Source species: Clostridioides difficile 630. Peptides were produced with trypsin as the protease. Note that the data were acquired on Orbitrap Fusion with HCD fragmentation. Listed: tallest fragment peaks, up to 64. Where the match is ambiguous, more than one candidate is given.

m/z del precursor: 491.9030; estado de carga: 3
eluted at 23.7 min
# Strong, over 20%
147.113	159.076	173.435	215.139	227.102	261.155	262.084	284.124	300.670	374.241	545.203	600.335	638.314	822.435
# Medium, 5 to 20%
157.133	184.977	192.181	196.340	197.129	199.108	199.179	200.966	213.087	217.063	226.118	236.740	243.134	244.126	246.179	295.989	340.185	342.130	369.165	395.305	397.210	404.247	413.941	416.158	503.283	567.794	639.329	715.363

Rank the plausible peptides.
M[Oxidation]NPGELTDPEINK, 0.99

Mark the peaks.
147.113: y1, 244.126: y2-NH3, 261.155: y2, 262.084: b2, 284.124: PGE internal, 300.670: y5++, 340.185: PEI internal, 342.130: DPE internal, 374.241: y3, 397.210: PGEL internal, 416.158: b4, 503.283: y4, 545.203: b5, 600.335: y5, 715.363: y6

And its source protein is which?
D-2-hydroxyacid dehydrogenase (NAD(+)) (ldhA, Q5U922), residues 274 to 286; the same sequence is also encoded elsewhere (other genes: 1).

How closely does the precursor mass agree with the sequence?
m/z (calc) = 491.9012; error = +3.7 ppm.

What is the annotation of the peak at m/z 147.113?
The ion y1 accounts for m/z 147.113: the last residue (K), charge 1+.